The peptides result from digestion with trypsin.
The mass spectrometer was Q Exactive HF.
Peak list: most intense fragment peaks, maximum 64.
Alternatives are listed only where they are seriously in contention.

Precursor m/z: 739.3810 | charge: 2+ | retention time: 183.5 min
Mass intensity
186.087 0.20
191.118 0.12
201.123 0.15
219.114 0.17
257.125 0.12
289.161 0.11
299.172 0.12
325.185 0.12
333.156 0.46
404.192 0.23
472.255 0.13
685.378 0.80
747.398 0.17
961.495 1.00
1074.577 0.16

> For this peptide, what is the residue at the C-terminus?
That is arginine (R).

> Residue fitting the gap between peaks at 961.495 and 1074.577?
The match is leucine or isoleucine (L/I): gap 113.082, residue mass 113.084.

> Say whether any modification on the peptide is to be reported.
None to report.

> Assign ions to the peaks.
289.161 → y2
685.378 → y5
961.495 → y7
1074.577 → y8
219.114 → b2
333.156 → b3
404.192 → b4
191.118 → a2
186.087 → AN internal
257.125 → ANA internal
299.172 → NAI internal

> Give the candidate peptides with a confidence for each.
FANAIFEPLWNR (99%)

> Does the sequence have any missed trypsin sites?
There are none.

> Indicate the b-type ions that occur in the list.
b2, b3 and b4.

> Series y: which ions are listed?
y2, y5, y7 and y8.